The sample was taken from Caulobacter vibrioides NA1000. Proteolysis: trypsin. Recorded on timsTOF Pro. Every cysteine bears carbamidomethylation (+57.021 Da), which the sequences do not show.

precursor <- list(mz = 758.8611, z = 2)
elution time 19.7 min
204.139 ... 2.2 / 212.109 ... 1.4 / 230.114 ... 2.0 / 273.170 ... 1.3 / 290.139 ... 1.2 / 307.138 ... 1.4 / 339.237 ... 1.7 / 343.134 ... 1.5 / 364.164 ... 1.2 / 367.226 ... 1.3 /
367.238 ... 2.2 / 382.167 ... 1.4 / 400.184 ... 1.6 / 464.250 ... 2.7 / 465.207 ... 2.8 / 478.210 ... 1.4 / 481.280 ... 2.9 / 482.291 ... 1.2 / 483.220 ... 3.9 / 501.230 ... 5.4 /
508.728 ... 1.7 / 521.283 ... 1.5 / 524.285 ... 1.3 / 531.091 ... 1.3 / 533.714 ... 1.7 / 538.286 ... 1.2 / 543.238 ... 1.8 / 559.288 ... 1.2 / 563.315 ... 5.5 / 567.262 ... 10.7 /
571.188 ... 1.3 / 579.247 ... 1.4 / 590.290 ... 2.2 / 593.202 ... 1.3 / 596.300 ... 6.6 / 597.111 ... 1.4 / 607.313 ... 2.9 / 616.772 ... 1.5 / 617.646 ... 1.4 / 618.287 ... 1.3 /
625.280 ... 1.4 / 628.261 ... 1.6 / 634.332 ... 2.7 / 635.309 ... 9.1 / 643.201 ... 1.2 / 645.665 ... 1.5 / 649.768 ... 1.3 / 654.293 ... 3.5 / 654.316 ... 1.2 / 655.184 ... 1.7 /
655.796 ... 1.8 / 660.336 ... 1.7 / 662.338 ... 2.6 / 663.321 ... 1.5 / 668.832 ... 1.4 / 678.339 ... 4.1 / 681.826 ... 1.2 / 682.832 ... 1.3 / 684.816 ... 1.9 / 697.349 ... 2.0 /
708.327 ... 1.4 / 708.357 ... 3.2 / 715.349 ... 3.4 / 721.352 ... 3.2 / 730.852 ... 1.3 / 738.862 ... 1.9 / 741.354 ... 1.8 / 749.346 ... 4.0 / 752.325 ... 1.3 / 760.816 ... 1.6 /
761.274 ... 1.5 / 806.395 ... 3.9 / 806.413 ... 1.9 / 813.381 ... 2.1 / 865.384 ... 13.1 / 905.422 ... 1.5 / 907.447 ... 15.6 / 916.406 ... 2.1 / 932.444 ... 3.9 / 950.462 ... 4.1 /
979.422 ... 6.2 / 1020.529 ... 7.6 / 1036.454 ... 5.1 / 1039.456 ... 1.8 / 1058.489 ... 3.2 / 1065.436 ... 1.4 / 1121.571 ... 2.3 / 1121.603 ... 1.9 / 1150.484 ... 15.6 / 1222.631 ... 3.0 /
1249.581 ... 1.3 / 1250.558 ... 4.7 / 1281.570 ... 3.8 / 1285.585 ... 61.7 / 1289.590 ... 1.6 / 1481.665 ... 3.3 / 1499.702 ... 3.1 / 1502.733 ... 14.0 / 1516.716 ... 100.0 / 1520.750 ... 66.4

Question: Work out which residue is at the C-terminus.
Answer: K, that is, lysine.

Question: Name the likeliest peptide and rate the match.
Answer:
#1 GPLVNGNPNSPYCK (99%)

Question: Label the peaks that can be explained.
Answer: y2+ at 307.138 | y4+ at 567.262 | y5+ at 654.293 | y7+ at 865.384 | y8+ at 979.422 | y9+ at 1036.454 | y10+ at 1150.484 | y11+ at 1249.581 | y11++ at 625.280 | y12++ at 681.826 | b4+ at 367.238 | b5+ at 481.280 | b10+ at 950.462 | y11-NH3++ at 616.772 | y13-H2O++ at 721.352 | b5-NH3+ at 464.250 | b7-H2O+ at 634.332 | b7-NH3+ at 635.309 | b10-H2O+ at 932.444 | a4+ at 339.237 | p+ at 1516.716

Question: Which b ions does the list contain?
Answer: b4, b5 and b10.

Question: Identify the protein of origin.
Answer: TonB-dependent receptor (CCNA_02910, A0A0H3CBS1), residues 769 to 782.

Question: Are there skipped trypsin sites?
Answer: Count: 0.

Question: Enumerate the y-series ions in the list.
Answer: y2, y4, y5, y7, y8, y9, y10, y11 and y12.